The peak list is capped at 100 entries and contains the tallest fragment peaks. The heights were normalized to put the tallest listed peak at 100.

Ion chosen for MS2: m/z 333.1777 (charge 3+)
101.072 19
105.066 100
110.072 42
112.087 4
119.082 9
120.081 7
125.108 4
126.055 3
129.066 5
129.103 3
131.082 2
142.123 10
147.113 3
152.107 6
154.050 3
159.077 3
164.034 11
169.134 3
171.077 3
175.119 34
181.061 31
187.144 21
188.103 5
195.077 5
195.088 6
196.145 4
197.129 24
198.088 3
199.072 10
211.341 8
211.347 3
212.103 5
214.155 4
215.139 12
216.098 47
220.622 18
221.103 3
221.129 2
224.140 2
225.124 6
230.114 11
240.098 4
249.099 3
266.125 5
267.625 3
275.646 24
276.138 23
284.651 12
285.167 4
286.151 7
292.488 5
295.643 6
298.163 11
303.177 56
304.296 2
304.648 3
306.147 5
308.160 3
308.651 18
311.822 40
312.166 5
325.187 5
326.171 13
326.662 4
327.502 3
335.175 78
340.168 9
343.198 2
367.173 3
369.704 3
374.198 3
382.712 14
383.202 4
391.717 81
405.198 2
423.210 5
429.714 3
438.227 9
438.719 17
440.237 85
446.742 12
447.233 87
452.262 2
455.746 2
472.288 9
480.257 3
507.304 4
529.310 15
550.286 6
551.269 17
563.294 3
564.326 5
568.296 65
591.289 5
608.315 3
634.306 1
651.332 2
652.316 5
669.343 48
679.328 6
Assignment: SQLTQHQR
Reliability: firm
Molecular formula: C40H68N16O14
Calculated monoisotopic mass: 996.5101 Da
Precursor error: +1.2 ppm
Intensity explained: 65%
Backbone bonds with an ion: 7 of 7
Annotation:
101.072,Q immonium
110.072,H immonium
112.087,R-NH3 immonium
175.119,y1
187.144,internal LT-CO
188.103,a2
197.129,internal LT-H2O
198.088,b2-H2O
199.072,b2-NH3
212.103,internal TQ-H2O
215.139,internal LT
216.098,b2
220.622,y3++
230.114,internal TQ
266.125,internal QH
276.138,y4-NH3++
284.651,y4++
285.167,y2-H2O
286.151,y2-NH3
303.177,y2
325.187,internal QLT-H2O
326.171,y5-H2O++
326.662,y5-NH3++
327.502,prec-NH3+++
335.175,y5++
343.198,internal QLT
367.173,internal TQH
382.712,y6-H2O++
383.202,y6-NH3++
391.717,y6++
423.210,y3-NH3
440.237,y3
446.742,y7-H2O++
447.233,y7-NH3++
455.746,y7++
480.257,internal LTQH
550.286,y4-H2O
551.269,y4-NH3
568.296,y4
651.332,y5-H2O
652.316,y5-NH3
669.343,y5

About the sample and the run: The sample comes from Homo sapiens. Experimental condition: strain: U2OS; material: cells; method: Q Exactive HF; fraction: F2. Fragmented using HCD.